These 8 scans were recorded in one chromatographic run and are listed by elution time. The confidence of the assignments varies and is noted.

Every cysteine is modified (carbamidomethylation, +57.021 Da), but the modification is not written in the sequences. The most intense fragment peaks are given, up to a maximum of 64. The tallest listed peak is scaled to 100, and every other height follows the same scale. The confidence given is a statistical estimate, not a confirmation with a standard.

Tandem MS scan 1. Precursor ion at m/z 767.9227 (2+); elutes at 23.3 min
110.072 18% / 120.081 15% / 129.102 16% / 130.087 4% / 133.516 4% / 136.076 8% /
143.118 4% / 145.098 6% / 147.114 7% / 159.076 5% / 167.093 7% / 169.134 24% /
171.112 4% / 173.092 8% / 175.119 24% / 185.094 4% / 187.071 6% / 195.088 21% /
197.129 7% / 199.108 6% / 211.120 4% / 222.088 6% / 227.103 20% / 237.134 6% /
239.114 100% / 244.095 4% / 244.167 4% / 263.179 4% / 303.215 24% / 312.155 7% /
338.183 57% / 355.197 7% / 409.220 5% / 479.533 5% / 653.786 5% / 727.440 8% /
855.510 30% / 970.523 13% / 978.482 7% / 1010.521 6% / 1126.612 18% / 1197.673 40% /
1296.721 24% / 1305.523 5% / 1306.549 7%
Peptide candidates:
1. THVAGVDGAPASVVVR 90%
Theoretical neutral mass: 1533.8263 Da
Explained intensity: 60%
Bonds covered: 7 of 15
Residues whose order the peaks leave open: T1-H2, G5-V6, G8-A9, P10-V15
Fragment annotation:
110.072 18% "Imm-H" / 120.081 15% "none" / 129.102 16% "none" / 130.087 4% "none" / 133.516 4% "none" / 136.076 8% "none" /
143.118 4% "int(VA-CO)" / 145.098 6% "none" / 147.114 7% "none" / 159.076 5% "int(AS)" / 167.093 7% "none" / 169.134 24% "none" /
171.112 4% "int(VA)" / 173.092 8% "none" / 175.119 24% "y1" / 185.094 4% "none" / 187.071 6% "none" / 195.088 21% "none" /
197.129 7% "none" / 199.108 6% "none" / 211.120 4% "a2" / 222.088 6% "none" / 227.103 20% "none" / 237.134 6% "int(HV)" /
239.114 100% "b2" / 244.095 4% "int(DGA)" / 244.167 4% "none" / 263.179 4% "none" / 303.215 24% "none" / 312.155 7% "none" /
338.183 57% "b3" / 355.197 7% "int(PASV)" / 409.220 5% "b4" / 479.533 5% "none" / 653.786 5% "none" / 727.440 8% "y7" /
855.510 30% "y9" / 970.523 13% "y10" / 978.482 7% "none" / 1010.521 6% "none" / 1126.612 18% "y12" / 1197.673 40% "y13" /
1296.721 24% "y14" / 1305.523 5% "none" / 1306.549 7% "none"

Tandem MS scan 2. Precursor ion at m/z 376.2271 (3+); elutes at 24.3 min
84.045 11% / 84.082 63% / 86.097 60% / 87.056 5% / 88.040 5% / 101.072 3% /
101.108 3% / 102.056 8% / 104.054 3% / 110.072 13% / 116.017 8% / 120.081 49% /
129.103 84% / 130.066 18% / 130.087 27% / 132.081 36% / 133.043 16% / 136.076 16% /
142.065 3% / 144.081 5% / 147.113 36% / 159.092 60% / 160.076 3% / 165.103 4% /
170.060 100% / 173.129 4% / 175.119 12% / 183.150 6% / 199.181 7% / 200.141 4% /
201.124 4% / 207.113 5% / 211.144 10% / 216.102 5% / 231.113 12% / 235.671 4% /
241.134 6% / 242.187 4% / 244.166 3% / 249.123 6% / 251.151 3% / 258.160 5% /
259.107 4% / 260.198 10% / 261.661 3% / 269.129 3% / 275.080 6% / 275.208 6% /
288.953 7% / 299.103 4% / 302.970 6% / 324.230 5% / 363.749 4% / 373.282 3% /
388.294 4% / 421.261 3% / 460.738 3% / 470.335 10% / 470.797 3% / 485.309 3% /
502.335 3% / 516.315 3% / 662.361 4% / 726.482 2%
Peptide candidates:
1. WVDGAKPLLK 98%
Theoretical neutral mass: 1125.6546 Da
Explained intensity: 47%
Bonds covered: 7 of 9
Residues whose order the peaks leave open: G4-K6
Fragment annotation:
84.045 11% "none" / 84.082 63% "Imm-K-NH3" / 86.097 60% "Imm-L/I" / 87.056 5% "none" / 88.040 5% "Imm-D" / 101.072 3% "none" /
101.108 3% "Imm-K" / 102.056 8% "none" / 104.054 3% "none" / 110.072 13% "none" / 116.017 8% "none" / 120.081 49% "none" /
129.103 84% "y1-H2O" / 130.066 18% "none" / 130.087 27% "y1-NH3" / 132.081 36% "none" / 133.043 16% "none" / 136.076 16% "none" /
142.065 3% "none" / 144.081 5% "none" / 147.113 36% "y1" / 159.092 60% "Imm-W" / 160.076 3% "none" / 165.103 4% "none" /
170.060 100% "none" / 173.129 4% "none" / 175.119 12% "none" / 183.150 6% "none" / 199.181 7% "none" / 200.141 4% "none" /
201.124 4% "none" / 207.113 5% "none" / 211.144 10% "none" / 216.102 5% "none" / 231.113 12% "none" / 235.671 4% "y4++" /
241.134 6% "none" / 242.187 4% "y2-H2O" / 244.166 3% "none" / 249.123 6% "none" / 251.151 3% "none" / 258.160 5% "a2" /
259.107 4% "none" / 260.198 10% "y2" / 261.661 3% "none" / 269.129 3% "none" / 275.080 6% "none" / 275.208 6% "none" /
288.953 7% "none" / 299.103 4% "none" / 302.970 6% "none" / 324.230 5% "int(PLL)" / 363.749 4% "y7++" / 373.282 3% "y3" /
388.294 4% "none" / 421.261 3% "y8++" / 460.738 3% "none" / 470.335 10% "y4" / 470.797 3% "y9++" / 485.309 3% "none" /
502.335 3% "none" / 516.315 3% "none" / 662.361 4% "none" / 726.482 2% "y7"

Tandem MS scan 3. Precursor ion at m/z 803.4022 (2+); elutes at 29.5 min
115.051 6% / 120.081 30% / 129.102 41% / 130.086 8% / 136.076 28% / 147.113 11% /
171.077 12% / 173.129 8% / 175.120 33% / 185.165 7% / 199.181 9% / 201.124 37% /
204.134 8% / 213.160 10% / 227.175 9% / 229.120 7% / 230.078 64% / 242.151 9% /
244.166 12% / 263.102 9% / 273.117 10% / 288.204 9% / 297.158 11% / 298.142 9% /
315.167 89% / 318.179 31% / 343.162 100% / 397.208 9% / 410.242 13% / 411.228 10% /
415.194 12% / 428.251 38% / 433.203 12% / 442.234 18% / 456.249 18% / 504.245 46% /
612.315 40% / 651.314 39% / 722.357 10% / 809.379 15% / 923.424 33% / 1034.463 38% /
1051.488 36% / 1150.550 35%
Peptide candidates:
1. GGDIIVQNSAFADNGK 99%
Theoretical neutral mass: 1604.7794 Da
Explained intensity: 77%
Bonds covered: 14 of 15
Residues whose order the peaks leave open: none
Fragment annotation:
115.051 6% "b2" / 120.081 30% "Imm-F" / 129.102 41% "y1-H2O" / 130.086 8% "y1-NH3" / 136.076 28% "none" / 147.113 11% "y1" /
171.077 12% "none" / 173.129 8% "none" / 175.120 33% "none" / 185.165 7% "int(IV-CO)" / 199.181 9% "int(II-CO)" / 201.124 37% "int(DI-CO)" /
204.134 8% "y2" / 213.160 10% "int(IV)" / 227.175 9% "int(II)" / 229.120 7% "int(DI)" / 230.078 64% "b3" / 242.151 9% "none" /
244.166 12% "none" / 263.102 9% "none" / 273.117 10% "none" / 288.204 9% "none" / 297.158 11% "none" / 298.142 9% "none" /
315.167 89% "a4" / 318.179 31% "y3" / 343.162 100% "b4" / 397.208 9% "none" / 410.242 13% "none" / 411.228 10% "none" /
415.194 12% "y4-H2O" / 428.251 38% "a5" / 433.203 12% "y4" / 442.234 18% "none" / 456.249 18% "b5" / 504.245 46% "y5" /
612.315 40% "none" / 651.314 39% "y6" / 722.357 10% "y7" / 809.379 15% "y8" / 923.424 33% "y9" / 1034.463 38% "y10-NH3" /
1051.488 36% "y10" / 1150.550 35% "y11"

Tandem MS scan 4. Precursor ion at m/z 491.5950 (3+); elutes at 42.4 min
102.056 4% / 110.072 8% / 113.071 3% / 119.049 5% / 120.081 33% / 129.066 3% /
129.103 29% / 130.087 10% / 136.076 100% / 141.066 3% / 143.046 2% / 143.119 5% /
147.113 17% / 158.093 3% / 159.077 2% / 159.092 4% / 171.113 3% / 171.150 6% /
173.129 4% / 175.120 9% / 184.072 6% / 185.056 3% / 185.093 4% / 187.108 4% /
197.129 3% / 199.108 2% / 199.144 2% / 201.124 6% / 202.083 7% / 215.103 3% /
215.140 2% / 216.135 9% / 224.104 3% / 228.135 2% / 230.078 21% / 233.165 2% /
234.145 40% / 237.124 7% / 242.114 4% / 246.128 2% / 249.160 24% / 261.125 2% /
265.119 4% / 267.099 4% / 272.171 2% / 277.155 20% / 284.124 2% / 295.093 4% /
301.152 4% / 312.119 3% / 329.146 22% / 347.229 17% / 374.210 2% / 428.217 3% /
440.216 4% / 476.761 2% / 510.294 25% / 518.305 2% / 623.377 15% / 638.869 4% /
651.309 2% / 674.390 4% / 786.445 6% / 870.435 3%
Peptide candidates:
1. NDVVGTTYLYLSK 99%
Theoretical neutral mass: 1471.7559 Da
Explained intensity: 74%
Bonds covered: 9 of 12
Residues whose order the peaks leave open: N1-D2, G5-T7
Fragment annotation:
102.056 4% "none" / 110.072 8% "none" / 113.071 3% "none" / 119.049 5% "none" / 120.081 33% "none" / 129.066 3% "none" /
129.103 29% "y1-H2O" / 130.087 10% "y1-NH3" / 136.076 100% "Imm-Y" / 141.066 3% "int(GT-H2O)" / 143.046 2% "none" / 143.119 5% "none" /
147.113 17% "y1" / 158.093 3% "none" / 159.077 2% "int(GT)" / 159.092 4% "none" / 171.113 3% "none" / 171.150 6% "int(VV-CO)" /
173.129 4% "int(LS-CO)" / 175.120 9% "none" / 184.072 6% "none" / 185.056 3% "none" / 185.093 4% "none" / 187.108 4% "int(DV-CO)" /
197.129 3% "none" / 199.108 2% "none" / 199.144 2% "int(VV)" / 201.124 6% "int(LS)" / 202.083 7% "a2" / 215.103 3% "int(DV)" /
215.140 2% "none" / 216.135 9% "y2-H2O" / 224.104 3% "none" / 228.135 2% "none" / 230.078 21% "b2" / 233.165 2% "none" /
234.145 40% "y2" / 237.124 7% "int(TY-CO)" / 242.114 4% "none" / 246.128 2% "none" / 249.160 24% "int(YL-CO)" / 261.125 2% "none" /
265.119 4% "int(TY)" / 267.099 4% "none" / 272.171 2% "none" / 277.155 20% "int(YL)" / 284.124 2% "none" / 295.093 4% "none" /
301.152 4% "a3" / 312.119 3% "b3-NH3" / 329.146 22% "b3" / 347.229 17% "y3" / 374.210 2% "none" / 428.217 3% "b4" /
440.216 4% "int(YLY)" / 476.761 2% "none" / 510.294 25% "y4" / 518.305 2% "none" / 623.377 15% "y5" / 638.869 4% "none" /
651.309 2% "none" / 674.390 4% "none" / 786.445 6% "y6" / 870.435 3% "none"

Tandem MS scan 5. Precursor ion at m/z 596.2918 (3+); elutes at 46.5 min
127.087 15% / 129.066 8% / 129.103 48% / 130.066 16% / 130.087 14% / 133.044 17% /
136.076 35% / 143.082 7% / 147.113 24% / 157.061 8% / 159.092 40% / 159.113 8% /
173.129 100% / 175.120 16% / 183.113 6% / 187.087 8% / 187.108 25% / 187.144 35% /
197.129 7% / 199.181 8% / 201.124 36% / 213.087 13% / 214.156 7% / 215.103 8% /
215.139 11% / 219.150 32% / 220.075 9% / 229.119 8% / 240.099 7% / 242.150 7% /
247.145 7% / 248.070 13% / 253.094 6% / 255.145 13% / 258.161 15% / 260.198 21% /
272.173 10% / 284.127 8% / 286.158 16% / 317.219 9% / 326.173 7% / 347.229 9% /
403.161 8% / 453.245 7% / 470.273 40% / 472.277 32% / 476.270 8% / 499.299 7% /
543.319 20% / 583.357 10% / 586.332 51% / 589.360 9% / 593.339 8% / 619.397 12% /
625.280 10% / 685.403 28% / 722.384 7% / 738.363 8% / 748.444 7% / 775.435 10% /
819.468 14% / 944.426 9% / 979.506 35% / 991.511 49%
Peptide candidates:
1. AAVMHDILDM[Oxidation]MPEGIK 55%
2. AAVMHDILDMM[Oxidation]PEGIK 35%
Localization is not certain.
Fragment annotation under the best match:
127.087 15% "none" / 129.066 8% "none" / 129.103 48% "y1-H2O" / 130.066 16% "none" / 130.087 14% "y1-NH3" / 133.044 17% "none" /
136.076 35% "none" / 143.082 7% "b2" / 147.113 24% "y1" / 157.061 8% "none" / 159.092 40% "none" / 159.113 8% "y3++" /
173.129 100% "none" / 175.120 16% "none" / 183.113 6% "none" / 187.087 8% "none" / 187.108 25% "none" / 187.144 35% "none" /
197.129 7% "none" / 199.181 8% "none" / 201.124 36% "none" / 213.087 13% "none" / 214.156 7% "a3" / 215.103 8% "none" /
215.139 11% "none" / 219.150 32% "none" / 220.075 9% "none" / 229.119 8% "none" / 240.099 7% "none" / 242.150 7% "b3" /
247.145 7% "none" / 248.070 13% "none" / 253.094 6% "none" / 255.145 13% "none" / 258.161 15% "none" / 260.198 21% "y2" /
272.173 10% "none" / 284.127 8% "none" / 286.158 16% "none" / 317.219 9% "y3" / 326.173 7% "none" / 347.229 9% "none" /
403.161 8% "none" / 453.245 7% "none" / 470.273 40% "none" / 472.277 32% "none" / 476.270 8% "none" / 499.299 7% "none" /
543.319 20% "y5" / 583.357 10% "none" / 586.332 51% "none" / 589.360 9% "none" / 593.339 8% "none" / 619.397 12% "none" /
625.280 10% "b6" / 685.403 28% "none" / 722.384 7% "none" / 738.363 8% "b7" / 748.444 7% "none" / 775.435 10% "none" /
819.468 14% "none" / 944.426 9% "none" / 979.506 35% "none" / 991.511 49% "none"

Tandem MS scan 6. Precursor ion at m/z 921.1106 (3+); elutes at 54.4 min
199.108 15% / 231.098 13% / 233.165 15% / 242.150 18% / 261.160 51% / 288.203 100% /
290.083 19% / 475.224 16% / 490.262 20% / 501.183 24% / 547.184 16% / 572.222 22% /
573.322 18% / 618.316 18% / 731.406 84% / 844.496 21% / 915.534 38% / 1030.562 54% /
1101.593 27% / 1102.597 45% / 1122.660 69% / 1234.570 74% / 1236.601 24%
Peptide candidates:
1. LQM[Oxidation]EAGLCEEQLNQADALLQSDIR 90%
Theoretical neutral mass: 2760.3058 Da
Explained intensity: 52%
Bonds covered: 9 of 23
Residues whose order the peaks leave open: L1-Q2, M3-Q14, S21-D22, I23-R24
Fragment annotation:
199.108 15% "none" / 231.098 13% "none" / 233.165 15% "none" / 242.150 18% "b2" / 261.160 51% "none" / 288.203 100% "y2" /
290.083 19% "int(CE)" / 475.224 16% "none" / 490.262 20% "y4" / 501.183 24% "none" / 547.184 16% "int(CEEQ)" / 572.222 22% "none" /
573.322 18% "none" / 618.316 18% "y5" / 731.406 84% "y6" / 844.496 21% "y7" / 915.534 38% "y8" / 1030.562 54% "y9" /
1101.593 27% "y10" / 1102.597 45% "none" / 1122.660 69% "none" / 1234.570 74% "none" / 1236.601 24% "none"

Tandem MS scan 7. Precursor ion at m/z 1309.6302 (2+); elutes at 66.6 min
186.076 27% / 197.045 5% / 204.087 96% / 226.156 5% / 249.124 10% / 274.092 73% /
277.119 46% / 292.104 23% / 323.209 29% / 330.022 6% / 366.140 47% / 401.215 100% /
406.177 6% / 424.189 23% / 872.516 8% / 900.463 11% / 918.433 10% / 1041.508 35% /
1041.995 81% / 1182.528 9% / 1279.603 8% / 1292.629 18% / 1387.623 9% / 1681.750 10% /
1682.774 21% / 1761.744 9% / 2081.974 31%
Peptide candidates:
1. EFFLPPKGWEWEGDWVVDPER 90%
Theoretical neutral mass: 2617.2278 Da
Explained intensity: 40%
Bonds covered: 6 of 20
Residues whose order the peaks leave open: E1-F2, P5-E10, W11-D14, W15-D18, P19-R21
Fragment annotation:
186.076 27% "none" / 197.045 5% "none" / 204.087 96% "none" / 226.156 5% "none" / 249.124 10% "a2" / 274.092 73% "none" /
277.119 46% "b2" / 292.104 23% "none" / 323.209 29% "int(PPK)" / 330.022 6% "none" / 366.140 47% "none" / 401.215 100% "y3" /
406.177 6% "b3-H2O" / 424.189 23% "b3" / 872.516 8% "none" / 900.463 11% "y7" / 918.433 10% "none" / 1041.508 35% "y17++" /
1041.995 81% "none" / 1182.528 9% "none" / 1279.603 8% "none" / 1292.629 18% "none" / 1387.623 9% "y11" / 1681.750 10% "none" /
1682.774 21% "none" / 1761.744 9% "none" / 2081.974 31% "y17"

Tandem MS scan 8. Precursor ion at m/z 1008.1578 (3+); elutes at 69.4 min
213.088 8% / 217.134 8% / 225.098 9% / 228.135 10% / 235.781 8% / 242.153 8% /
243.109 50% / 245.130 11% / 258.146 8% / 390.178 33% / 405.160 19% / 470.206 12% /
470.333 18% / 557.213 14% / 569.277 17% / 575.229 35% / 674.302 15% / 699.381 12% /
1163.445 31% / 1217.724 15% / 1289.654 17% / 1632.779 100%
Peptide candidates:
1. QNFPVIPFCSTVPDMTESSMFHPLLK 60%
Fragment annotation:
213.088 8% "int(PD)" / 217.134 8% "int(FP-CO)" / 225.098 9% "b2-H2O" / 228.135 10% "none" / 235.781 8% "none" / 242.153 8% "none" /
243.109 50% "b2" / 245.130 11% "int(FP)" / 258.146 8% "none" / 390.178 33% "b3" / 405.160 19% "int(PFC)" / 470.206 12% "b4-NH3" /
470.333 18% "y4" / 557.213 14% "none" / 569.277 17% "b5-NH3" / 575.229 35% "none" / 674.302 15% "none" / 699.381 12% "b6" /
1163.445 31% "none" / 1217.724 15% "none" / 1289.654 17% "y11" / 1632.779 100% "y14"

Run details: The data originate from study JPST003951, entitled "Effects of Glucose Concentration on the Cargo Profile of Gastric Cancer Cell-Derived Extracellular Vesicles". The origin of the sample is Mus musculus. The sample: strain: GAN-KP gastric cancer cells; material: extracellular vesicles from conditioned medium. The proteins were cleaved with trypsin. Instrument of acquisition: Q Exactive.